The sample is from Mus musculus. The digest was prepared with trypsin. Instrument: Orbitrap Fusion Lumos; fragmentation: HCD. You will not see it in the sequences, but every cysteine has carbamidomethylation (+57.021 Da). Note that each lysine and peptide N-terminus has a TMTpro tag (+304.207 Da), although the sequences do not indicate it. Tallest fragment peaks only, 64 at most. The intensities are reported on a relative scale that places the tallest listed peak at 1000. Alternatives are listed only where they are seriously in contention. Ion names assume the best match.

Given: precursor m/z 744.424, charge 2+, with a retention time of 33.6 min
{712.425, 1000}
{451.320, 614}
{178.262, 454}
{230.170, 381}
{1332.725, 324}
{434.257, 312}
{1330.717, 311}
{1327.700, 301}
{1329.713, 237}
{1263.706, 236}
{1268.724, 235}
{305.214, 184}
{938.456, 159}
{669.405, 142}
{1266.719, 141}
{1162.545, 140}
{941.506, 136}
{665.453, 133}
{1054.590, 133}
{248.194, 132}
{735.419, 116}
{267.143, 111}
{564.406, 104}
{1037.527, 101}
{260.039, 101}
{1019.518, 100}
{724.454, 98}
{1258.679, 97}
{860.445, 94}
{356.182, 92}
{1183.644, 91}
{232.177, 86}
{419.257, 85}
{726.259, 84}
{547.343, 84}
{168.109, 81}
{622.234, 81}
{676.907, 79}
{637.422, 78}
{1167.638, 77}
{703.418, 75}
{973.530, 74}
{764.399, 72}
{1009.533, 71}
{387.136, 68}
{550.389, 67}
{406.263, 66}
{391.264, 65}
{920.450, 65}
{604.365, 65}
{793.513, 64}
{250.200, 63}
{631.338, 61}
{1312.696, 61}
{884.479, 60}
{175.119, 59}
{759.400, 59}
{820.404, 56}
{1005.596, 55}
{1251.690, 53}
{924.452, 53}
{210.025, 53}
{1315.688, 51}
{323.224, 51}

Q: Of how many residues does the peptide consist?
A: The peptide has 8 residues.

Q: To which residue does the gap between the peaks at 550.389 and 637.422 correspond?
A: The gap amounts to 87.033; the matching residue is serine (S) at residue mass 87.032.

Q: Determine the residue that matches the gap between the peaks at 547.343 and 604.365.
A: Subtraction gives 57.022, which matches the residue mass of glycine (G) (57.021).

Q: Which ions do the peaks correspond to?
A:
451.320	y_1 +K
550.389	y_2 +V
637.422	y_3 +S
724.454	y_4 +S
884.479	y_5 +C
941.506	y_6 +G
1054.590	y_7 +L
434.257	b_1 +E
547.343	b_2 +L
604.365	b_3 +G
764.399	b_4 +C
938.456	b_6 +SS
1037.527	b_7 +V
920.450	b_6-H2O
1019.518	b_7-H2O
406.263	a_1
1009.533	a_7
735.419	parent-H2O^2
305.214	whole tag

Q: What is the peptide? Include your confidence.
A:
- ELGCSSVK (99%)

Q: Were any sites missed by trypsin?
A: Zero.

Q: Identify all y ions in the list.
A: y1, y2, y3, y4, y5, y6 and y7.

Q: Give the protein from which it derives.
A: Ketosamine-3-kinase (Fn3krp, Q8K274), residues 8 to 15.

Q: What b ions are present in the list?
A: b1, b2, b3, b4, b6 and b7.